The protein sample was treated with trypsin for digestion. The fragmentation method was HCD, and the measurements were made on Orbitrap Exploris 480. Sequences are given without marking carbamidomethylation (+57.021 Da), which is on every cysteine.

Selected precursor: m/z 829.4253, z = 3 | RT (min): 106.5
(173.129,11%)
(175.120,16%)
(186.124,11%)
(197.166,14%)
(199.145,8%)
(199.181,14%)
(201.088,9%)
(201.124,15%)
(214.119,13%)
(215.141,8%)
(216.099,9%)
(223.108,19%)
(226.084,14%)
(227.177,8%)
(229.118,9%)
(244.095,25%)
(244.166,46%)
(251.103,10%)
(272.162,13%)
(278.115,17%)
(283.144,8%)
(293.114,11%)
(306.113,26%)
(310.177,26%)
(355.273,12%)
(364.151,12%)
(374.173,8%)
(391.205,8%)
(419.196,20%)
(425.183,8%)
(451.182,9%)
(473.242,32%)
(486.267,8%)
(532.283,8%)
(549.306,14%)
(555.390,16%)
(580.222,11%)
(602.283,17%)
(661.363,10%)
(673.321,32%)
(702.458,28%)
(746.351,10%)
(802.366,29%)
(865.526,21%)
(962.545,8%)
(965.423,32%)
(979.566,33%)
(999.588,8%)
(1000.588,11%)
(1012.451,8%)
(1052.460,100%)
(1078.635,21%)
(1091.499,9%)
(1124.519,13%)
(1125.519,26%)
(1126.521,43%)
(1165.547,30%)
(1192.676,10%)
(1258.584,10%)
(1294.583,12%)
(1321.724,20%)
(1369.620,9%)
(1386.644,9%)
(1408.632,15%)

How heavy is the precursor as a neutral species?
Neutral mass: 2485.254 Da; formula: (m/z − 1.00728) × 3.

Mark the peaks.
- y2, 310.177
- y3, 473.242
- y4, 602.283
- y5, 673.321
- y6, 802.366
- y7, 965.423
- y8, 1052.460
- y9, 1165.547
- y10, 1294.583
- y11, 1408.632
- b3, 355.273
- b5, 555.390
- b6, 702.458
- b7, 865.526
- b8, 979.566
- b9, 1078.635
- b10, 1192.676
- b11, 1321.724
- b11^2, 661.363
- b8-NH3, 962.545
- LS-CO internal, 173.129
- NV-CO internal, 186.124
- IL-CO internal, 199.181
- EA internal, 201.088
- LS internal, 201.124
- NV internal, 214.119
- NE-CO internal, 216.099
- SY-CO internal, 223.108
- NE-H2O internal, 226.084
- IL internal, 227.177
- NE internal, 244.095
- SY internal, 251.103
- YN internal, 278.115
- YE internal, 293.114
- YEA internal, 364.151
- FYN internal, 425.183
- SYEA internal, 451.182

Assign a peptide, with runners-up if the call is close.
KILSLFYNVNEISYEAEYYK, 0.99

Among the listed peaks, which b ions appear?
b3, b5, b6, b7, b8, b9, b10 and b11.

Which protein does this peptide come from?
Silkworm storage protein (sp3, H9JHM9), residues 37 to 56.

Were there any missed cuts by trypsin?
1, after K1.

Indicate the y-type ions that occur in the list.
y2, y3, y4, y5, y6, y7, y8, y9, y10 and y11.